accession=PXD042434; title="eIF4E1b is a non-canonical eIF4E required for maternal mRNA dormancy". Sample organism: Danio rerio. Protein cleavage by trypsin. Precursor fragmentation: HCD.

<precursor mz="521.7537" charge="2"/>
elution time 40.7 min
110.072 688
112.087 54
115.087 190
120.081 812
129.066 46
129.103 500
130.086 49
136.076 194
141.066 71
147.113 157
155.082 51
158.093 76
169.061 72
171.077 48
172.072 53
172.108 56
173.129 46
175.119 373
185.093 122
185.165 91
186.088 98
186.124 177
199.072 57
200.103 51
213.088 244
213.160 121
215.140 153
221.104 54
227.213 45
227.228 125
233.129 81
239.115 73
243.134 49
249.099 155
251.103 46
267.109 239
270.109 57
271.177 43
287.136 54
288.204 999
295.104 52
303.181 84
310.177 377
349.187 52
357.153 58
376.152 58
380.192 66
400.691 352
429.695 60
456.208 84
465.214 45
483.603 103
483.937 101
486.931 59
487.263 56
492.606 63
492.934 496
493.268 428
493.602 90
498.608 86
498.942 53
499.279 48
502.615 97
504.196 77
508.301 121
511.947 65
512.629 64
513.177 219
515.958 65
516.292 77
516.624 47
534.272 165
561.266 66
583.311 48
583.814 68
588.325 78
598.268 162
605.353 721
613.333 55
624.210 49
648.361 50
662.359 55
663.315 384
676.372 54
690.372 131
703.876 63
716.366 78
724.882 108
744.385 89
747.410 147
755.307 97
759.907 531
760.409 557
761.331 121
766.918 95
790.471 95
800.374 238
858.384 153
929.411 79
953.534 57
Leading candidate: IEHEMDLR
Estimated confidence: 99%
Other possibilities: -
Bond coverage: 6 of 7
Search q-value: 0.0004
Order taken from the database: M5-D6
Labelled peaks: 175.119 y1, 288.204 y2, 534.272 y4, 663.315 y5, 800.374 y6, 400.691 y6²⁺, 929.411 y7, 465.214 y7²⁺, 243.134 b2, 380.192 b3, 755.307 b6, 158.093 y1-NH3, 271.177 y2-NH3, 456.208 y7-H2O²⁺, 215.140 a2, 513.177 internal HEMD, 110.072 H immonium, 112.087 R-NH3 immonium